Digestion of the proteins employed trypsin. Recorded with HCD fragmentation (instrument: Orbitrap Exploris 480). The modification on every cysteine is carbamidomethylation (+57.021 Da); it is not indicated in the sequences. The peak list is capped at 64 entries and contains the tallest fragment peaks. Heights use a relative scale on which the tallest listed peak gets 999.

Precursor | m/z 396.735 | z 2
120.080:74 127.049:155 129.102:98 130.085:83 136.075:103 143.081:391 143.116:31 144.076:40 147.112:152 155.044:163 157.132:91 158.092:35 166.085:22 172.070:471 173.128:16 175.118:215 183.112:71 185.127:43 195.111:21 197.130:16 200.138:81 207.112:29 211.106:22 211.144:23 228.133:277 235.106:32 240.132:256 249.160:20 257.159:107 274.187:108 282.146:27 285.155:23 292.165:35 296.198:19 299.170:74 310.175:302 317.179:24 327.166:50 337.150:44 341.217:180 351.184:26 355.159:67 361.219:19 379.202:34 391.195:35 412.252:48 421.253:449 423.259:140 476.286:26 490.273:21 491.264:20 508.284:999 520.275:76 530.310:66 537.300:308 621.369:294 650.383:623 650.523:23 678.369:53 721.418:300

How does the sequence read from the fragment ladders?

The precursor sits at m/z 396.735 with charge 2+, so the neutral mass is 791.455 Da.

Series: y; read from: C-terminus; start: water plus a proton (19.018):
y1 147.112: +128.094 = K
y2 310.175: +163.063 = Y
y3 423.259: +113.084 = L/I
y4 537.300: +114.041 = N
y5 650.383: +113.083 = L/I
y6 721.418: +71.035 = A
Spacing between the final y ion and MH+: 71.04 = A

Assigned peptide AALNLYK, theoretical mass 791.454 Da. The ladders do not distinguish L from I.

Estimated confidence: 0.99
Assigned peaks:
y1-H2O 129.102
y1-NH3 130.085
immonium Y 136.075
b2 143.081
y1 147.112
y2-H2O 292.165
int ALN 299.170
y2 310.175
y5-NH3(2+) 317.179
int LNL 341.217
int NLY 391.195
int ALNL 412.252
y3 423.259
y4-NH3 520.275
y4 537.300
y5 650.383
y6 721.418